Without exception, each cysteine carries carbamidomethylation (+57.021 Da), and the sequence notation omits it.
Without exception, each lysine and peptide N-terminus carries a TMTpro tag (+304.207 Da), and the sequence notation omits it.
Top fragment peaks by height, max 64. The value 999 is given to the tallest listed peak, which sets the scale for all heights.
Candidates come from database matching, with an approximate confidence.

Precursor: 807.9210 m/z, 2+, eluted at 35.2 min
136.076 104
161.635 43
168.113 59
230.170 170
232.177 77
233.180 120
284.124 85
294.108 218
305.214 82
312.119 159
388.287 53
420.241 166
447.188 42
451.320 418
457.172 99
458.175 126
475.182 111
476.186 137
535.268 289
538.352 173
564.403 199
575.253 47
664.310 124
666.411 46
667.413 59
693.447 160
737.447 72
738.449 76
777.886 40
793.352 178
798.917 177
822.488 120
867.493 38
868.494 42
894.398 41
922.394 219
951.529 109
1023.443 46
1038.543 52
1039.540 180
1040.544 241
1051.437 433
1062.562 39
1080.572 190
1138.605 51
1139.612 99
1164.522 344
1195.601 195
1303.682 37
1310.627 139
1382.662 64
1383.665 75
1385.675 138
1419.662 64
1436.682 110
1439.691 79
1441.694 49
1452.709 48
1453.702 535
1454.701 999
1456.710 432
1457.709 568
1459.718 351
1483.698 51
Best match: DDEEEELK - very strong, 99%
Modifications: only the fixed ones; Molecular formula: C56[13C]14H113N11[15N]4O27; Calculated mass: 1613.8281 Da; Mass error: -0.4 ppm; Intensity explained: 35%; Cleavages seen: 7 of 7; Source protein: Beta-catenin-like protein 1 (Ctnnbl1, Q9CWL8); Protein's organism: Mus musculus; Order not fixed by the main ion series: none
Labelled peaks: 305.214 [whole tag], 420.241 [b1], 451.320 [y1], 535.268 [b2], 564.403 [y2], 664.310 [b3], 693.447 [y3], 793.352 [b4], 798.917 [precursor-H2O++], 822.488 [y4], 894.398 [a5], 922.394 [b5], 951.529 [y5], 1023.443 [a6], 1051.437 [b6], 1062.562 [y6-H2O], 1080.572 [y6], 1164.522 [b7], 1195.601 [y7]

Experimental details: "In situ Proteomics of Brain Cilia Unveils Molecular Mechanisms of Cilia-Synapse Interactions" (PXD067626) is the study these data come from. Taxonomy: Mus musculus. The sample was digested using trypsin. Method used for fragmentation: HCD.